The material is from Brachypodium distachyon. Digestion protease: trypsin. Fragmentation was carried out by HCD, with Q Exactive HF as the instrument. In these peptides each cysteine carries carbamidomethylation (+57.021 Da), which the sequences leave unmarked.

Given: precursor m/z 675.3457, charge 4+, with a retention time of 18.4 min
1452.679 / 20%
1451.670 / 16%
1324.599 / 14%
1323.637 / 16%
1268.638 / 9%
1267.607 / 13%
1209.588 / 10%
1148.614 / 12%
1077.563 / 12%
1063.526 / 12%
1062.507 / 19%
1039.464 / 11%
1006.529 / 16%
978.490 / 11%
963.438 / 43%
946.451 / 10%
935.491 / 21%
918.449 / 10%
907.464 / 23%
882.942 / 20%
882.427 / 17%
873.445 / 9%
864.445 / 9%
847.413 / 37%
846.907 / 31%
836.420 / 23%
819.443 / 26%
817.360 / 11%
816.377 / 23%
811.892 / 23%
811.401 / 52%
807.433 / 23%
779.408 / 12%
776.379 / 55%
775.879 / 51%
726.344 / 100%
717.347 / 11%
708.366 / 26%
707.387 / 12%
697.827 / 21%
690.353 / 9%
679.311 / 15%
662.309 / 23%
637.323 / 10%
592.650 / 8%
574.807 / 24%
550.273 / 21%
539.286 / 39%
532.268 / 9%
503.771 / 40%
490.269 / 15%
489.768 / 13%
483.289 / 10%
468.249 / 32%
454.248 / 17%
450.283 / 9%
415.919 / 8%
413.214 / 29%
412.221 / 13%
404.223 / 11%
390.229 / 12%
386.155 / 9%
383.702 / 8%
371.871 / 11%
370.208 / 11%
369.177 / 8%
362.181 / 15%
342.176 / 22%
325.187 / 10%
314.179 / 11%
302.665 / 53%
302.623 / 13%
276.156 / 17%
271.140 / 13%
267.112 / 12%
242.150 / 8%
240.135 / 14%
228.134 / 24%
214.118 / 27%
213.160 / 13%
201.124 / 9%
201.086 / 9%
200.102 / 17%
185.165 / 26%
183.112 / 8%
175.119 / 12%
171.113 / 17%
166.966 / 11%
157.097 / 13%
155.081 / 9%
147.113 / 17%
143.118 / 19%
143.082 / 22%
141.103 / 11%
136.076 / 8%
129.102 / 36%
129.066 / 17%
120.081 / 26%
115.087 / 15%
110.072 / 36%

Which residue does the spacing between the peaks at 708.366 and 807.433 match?
For a gap of 99.067, the match is valine (V), with residue mass 99.068.

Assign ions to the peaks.
147.113 y1 +K; 276.156 y2 +E; 413.214 y3 +H; 550.273 y4 +H; 679.311 y5 +E; 816.377 y6 +H; 963.438 y7 +F; 1062.507 y8 +V; 1209.588 y9 +F; 1323.637 y11 +GG; 662.309 y11(2+); 697.827 y12(2+) +A; 1451.670 y13 +G; 726.344 y13(2+); 775.879 y14(2+) +V; 811.401 y15(2+) +A; 846.907 y16(2+) +A; 882.427 y17(2+) +A; 946.451 y19(2+) +GA; 450.283 b4; 708.366 b6 +EE; 807.433 b7 +V; 404.223 b7(2+); 864.445 b8 +G; 935.491 b9 +A; 468.249 b9(2+); 1006.529 b10 +A; 503.771 b10(2+); 1077.563 b11 +A; 539.286 b11(2+); 1148.614 b12 +A; 574.807 b12(2+); 129.102 y1-18; 532.268 y4-18; 717.347 y13-18(2+); 873.445 y17-18(2+); 690.353 b6-18; 1267.607 b25-18(2+); 115.087 int AA-28; 129.066 int GA; 143.082 int AA; 143.118 int AV-28; 157.097 int VG; 171.113 int AV; 200.102 int GAA; 201.086 int AE; 214.118 int AAA; 228.134 int VGA; 242.150 int AAV; 271.140 int GAAA; 110.072 H immonium; 120.081 F immonium; 776.379 y14(2+) isotope; 847.413 y16(2+) isotope; 1452.679 y13 isotope

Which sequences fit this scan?
HKIAEEVGAAAAVGAGGFVFHEHHEK - confident